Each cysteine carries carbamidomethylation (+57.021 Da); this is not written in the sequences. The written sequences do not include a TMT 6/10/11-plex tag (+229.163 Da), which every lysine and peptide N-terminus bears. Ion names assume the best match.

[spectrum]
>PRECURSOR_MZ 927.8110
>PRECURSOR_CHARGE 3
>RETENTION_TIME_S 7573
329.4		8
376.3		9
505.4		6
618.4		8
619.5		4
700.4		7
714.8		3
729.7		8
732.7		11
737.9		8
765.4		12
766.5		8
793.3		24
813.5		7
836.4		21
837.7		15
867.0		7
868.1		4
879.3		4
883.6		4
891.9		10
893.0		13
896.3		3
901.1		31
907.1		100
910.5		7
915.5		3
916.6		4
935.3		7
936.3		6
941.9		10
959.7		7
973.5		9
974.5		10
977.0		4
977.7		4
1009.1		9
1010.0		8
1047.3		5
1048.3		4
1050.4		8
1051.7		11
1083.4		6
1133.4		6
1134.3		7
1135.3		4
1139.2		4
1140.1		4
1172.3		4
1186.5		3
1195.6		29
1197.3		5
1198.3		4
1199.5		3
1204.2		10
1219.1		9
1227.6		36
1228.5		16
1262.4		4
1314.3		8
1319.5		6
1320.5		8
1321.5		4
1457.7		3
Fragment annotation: y1 +K = 376.3, y2 +E = 505.4, y3 +L = 618.4, y4 +F = 765.4, y5 +A = 836.4, y6 +V = 935.3, y7 +D = 1050.4, y14²⁺ = 941.9, y17³⁺ +NTV = 732.7, y19²⁺ +PC = 1227.6, b1 +V = 329.4, b4 +PCN = 700.4, b10 = 1319.5, b12²⁺ +HQ = 793.3, b15²⁺ +M[Oxidation]DV = 973.5, b16²⁺ +A = 1009.1, b18²⁺ +FL = 1139.2, y3 isotope = 619.5, y4 isotope = 766.5
Suggested sequence: VPCNTVFGSQHQM[Oxidation]DVAFLEK (confidence 0.99)
Calculated mass: 2780.4032 Da; Share of listed intensity explained: 33%; From protein: Pyridoxal-dependent decarboxylase domain-containing protein 1 (PDXDC1, Q6P996); Position in protein: 204-223; Precursor neutral mass: 2780.411 Da; Order not fixed by the main ion series: P2-C3, T5-V6, F7-Q10, H11-Q12

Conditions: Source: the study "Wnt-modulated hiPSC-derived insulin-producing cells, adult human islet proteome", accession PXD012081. The analysed material came from Homo sapiens. Digestion: trypsin. Precursors were fragmented using CID; instrument: Orbitrap Fusion. Fragment masses are of low resolution, good to about 0.5 m/z.